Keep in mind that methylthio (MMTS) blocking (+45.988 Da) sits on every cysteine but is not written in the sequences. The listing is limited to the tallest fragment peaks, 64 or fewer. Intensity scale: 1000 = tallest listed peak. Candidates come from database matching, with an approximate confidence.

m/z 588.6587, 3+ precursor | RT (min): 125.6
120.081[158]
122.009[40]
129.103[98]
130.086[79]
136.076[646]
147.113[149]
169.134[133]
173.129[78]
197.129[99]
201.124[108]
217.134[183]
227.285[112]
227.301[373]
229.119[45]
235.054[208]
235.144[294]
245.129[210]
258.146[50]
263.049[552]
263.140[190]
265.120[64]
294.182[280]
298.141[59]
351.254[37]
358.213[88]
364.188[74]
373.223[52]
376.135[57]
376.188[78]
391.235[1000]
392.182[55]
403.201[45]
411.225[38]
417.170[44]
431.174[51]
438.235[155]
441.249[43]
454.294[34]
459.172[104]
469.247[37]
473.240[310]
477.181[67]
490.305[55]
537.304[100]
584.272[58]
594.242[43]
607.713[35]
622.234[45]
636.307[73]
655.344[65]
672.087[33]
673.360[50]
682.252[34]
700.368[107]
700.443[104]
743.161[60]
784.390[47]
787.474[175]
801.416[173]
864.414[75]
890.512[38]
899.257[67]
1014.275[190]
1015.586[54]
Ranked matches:
#1 VYEPFLDLSLPVPFK, high, 99%
Modified residues: none | Chemical formula: C88H130N16O22 | Precursor error: -0.2 ppm | Backbone bonds with an ion: 11 of 14 | Precursor neutral mass: 1762.954 Da | Residues whose order the peaks leave open: V1-Y2, P4-F5, L10-P11
Assigned peaks:
120.081: imm(F)
129.103: y(1)-H2O
130.086: y(1)-NH3
136.076: imm(Y)
147.113: y(1)
169.134: int. PV-CO
173.129: int. LS-CO
197.129: int. PV
201.124: int. LS
229.119: int. LD
235.144: a(2)
245.129: b(2)-H2O
263.140: b(2)
294.182: y(2)
358.213: int. PFL
364.188: a(3)
373.223: y(3)-H2O
376.188: int. FLD
391.235: y(3)
392.182: b(3)
441.249: int. PVPF
473.240: int. PFLD
490.305: y(4)
636.307: b(5)
673.360: int. PFLDLS
700.443: y(6)
787.474: y(7)
864.414: b(7)
1015.586: y(9)

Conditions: Sample from Arabidopsis thaliana. Recorded for this sample: strain: Col-0; material: seedlings, 7-day-old; extract: streptavidin pull-down of biotinylated proteins, on-bead trypsin digest. The enzyme used for digestion was trypsin. Acquired on Orbitrap Exploris 480 with HCD.